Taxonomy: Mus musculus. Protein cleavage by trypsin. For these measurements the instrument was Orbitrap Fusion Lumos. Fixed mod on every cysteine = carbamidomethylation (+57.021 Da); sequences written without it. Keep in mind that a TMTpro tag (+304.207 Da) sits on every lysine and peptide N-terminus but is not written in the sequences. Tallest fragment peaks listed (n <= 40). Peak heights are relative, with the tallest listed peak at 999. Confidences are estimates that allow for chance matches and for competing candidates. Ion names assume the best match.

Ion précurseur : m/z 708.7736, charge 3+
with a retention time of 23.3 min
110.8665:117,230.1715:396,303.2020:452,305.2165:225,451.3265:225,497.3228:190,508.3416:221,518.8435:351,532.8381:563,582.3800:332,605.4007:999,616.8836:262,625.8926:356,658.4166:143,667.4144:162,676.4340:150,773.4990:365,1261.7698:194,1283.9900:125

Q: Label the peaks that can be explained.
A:
451.3265 → y1
508.3416 → y2
605.4007 → y3
303.2020 → y3^2+
676.4340 → y4
773.4990 → y5
497.3228 → b5^2+
532.8381 → b6^2+
582.3800 → b7^2+
625.8926 → b8^2+
616.8836 → b8-18^2+
667.4144 → b9-18^2+
305.2165 → cleaved tag

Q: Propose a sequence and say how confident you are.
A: KAAGGAVSTPAPGK
Certainty: almost certain

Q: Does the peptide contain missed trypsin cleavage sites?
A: Yes, 1; the enzyme did not cut after K1.